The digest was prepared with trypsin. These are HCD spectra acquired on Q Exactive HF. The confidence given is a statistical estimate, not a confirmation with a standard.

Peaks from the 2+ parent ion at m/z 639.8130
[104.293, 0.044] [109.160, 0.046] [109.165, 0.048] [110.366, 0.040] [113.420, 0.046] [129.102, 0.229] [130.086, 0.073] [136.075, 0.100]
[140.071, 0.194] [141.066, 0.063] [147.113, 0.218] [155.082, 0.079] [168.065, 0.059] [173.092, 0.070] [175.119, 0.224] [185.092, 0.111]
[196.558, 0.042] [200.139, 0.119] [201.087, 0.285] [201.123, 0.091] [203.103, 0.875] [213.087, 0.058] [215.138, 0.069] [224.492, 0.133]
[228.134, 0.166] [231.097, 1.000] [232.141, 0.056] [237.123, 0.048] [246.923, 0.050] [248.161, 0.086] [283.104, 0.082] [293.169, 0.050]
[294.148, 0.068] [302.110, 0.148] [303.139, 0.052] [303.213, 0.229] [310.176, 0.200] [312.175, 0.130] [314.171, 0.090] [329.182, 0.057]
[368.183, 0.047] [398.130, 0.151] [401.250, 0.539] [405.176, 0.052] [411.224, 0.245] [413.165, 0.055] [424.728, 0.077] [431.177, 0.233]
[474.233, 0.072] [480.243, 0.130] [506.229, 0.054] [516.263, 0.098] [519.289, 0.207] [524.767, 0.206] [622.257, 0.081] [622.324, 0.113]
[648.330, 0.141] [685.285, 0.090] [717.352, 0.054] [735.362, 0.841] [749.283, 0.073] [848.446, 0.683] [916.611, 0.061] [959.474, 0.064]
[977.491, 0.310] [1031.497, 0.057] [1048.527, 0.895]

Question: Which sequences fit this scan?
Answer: TEAELSESEKR
ID confidence: 99%
Other candidates: nothing close

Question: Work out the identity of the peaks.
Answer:
173.092 internal EA-CO
175.119 y1
201.087 internal EA
201.123 internal LS
203.103 a2
213.087 b2-H2O
231.097 b2
303.213 y2
314.171 internal AEL
368.183 y6²⁺
413.165 b4-H2O
424.728 y7²⁺
431.177 b4
480.243 y8-H2O²⁺
519.289 y4
524.767 y9²⁺
648.330 y5
717.352 y6-H2O
735.362 y6
848.446 y7
959.474 y8-H2O
977.491 y8
1031.497 y9-NH3
1048.527 y9

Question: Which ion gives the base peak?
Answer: Assignment for m/z 231.097: b2, i.e. the first 2 residues (TE), charge 1+.

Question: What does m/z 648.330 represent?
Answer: The ion y5 gives the peak at m/z 648.330; it corresponds to the last 5 residues (ESEKR), charge 1+.